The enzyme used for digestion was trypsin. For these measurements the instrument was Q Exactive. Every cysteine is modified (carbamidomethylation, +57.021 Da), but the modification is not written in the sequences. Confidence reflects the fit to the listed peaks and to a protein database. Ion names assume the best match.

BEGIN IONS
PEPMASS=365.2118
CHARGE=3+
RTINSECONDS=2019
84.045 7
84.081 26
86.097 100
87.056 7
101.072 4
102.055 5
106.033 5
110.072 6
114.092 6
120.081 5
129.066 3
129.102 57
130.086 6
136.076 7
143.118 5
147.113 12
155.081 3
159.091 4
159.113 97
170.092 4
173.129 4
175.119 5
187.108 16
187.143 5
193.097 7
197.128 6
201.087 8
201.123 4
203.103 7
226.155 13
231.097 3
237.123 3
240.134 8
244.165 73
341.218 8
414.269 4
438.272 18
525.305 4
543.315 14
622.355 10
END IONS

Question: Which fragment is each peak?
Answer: 147.113 y1, 244.165 y2, 341.218 y3, 438.272 y4, 525.305 y5, 622.355 y6, 129.102 y1-H2O, 130.086 y1-NH3, 226.155 y2-H2O, 197.128 b2-H2O, 187.143 a2, 203.103 internal-TE-CO, 231.097 internal-TE, 84.045 imm E-H2O, 84.081 imm K-NH3, 86.097 imm L/I, 102.055 imm E

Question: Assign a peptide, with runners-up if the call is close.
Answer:
1. ITEKPSPPPK (almost certain)

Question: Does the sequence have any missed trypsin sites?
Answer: It has none.

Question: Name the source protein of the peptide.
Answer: Titin isoform X1 (ttn.2, A0AC58GHF7), residues 25069 to 25078.